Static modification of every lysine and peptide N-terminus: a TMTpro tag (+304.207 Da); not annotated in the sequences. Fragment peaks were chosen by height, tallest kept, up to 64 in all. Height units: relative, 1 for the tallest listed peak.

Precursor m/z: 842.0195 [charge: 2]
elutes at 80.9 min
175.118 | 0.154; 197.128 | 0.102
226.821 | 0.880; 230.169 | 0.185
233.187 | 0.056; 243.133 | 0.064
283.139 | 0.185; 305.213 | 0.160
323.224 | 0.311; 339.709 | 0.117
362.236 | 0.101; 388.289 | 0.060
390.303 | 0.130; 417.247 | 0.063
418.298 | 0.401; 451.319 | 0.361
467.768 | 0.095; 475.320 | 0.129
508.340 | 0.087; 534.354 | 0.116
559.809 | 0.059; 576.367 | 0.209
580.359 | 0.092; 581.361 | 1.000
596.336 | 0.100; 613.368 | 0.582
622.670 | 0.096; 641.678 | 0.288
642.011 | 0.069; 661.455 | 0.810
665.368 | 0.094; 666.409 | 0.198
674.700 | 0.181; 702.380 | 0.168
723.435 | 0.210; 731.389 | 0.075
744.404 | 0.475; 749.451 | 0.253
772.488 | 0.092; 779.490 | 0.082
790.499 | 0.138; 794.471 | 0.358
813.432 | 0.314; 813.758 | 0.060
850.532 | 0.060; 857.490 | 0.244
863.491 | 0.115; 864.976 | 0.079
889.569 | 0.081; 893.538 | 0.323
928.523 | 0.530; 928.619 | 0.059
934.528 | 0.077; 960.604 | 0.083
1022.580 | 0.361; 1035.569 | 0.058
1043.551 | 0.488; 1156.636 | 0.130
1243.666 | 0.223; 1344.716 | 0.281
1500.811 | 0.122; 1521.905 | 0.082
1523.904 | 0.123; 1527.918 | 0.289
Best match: GLTFAVEPIK
Conf.: 99%
Modifications: only the fixed ones
Cleavages seen: 8 of 9
Residues whose order the peaks leave open: P8-I9
Peaks accounted for: {"661.455": "y3", "451.319": "y1", "1022.580": "b7", "794.471": "b5", "893.538": "b6", "723.435": "b4", "576.367": "b3", "305.213": "tag ion", "790.499": "y4", "475.320": "b2", "362.236": "b1", "772.488": "y4-H2O", "960.604": "y6", "889.569": "y5"}

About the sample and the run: Digest: trypsin. These spectra were measured on Orbitrap Fusion Lumos.